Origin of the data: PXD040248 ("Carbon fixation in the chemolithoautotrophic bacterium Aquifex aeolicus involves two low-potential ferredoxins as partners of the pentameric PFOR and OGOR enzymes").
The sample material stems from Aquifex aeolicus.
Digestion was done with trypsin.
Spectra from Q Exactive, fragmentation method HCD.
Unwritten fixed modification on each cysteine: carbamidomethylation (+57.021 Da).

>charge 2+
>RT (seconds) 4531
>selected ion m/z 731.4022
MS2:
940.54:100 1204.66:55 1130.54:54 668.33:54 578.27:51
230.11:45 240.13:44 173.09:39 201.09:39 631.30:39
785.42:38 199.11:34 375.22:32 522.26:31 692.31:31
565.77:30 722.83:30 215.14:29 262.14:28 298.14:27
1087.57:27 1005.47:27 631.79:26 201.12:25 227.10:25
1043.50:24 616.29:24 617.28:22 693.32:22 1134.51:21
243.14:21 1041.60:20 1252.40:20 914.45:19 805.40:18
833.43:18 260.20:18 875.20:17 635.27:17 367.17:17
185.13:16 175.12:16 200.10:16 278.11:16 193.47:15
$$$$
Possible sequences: {"KEYTPVNVGVIDK": "90%"}
Monoisotopic mass: 1460.7875 Da
Mass error: +1.6 ppm
Matched intensity: 27%
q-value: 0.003
Species: Aquifex aeolicus
Observed mass: 1460.790 Da
Marked peaks: 262.14 y2 | 375.22 y3 | 940.54 y9 | 1041.60 y10 | 1204.66 y11 | 522.26 b4 | 1087.57 b10 | 240.13 b2-H2O | 914.45 b8-NH3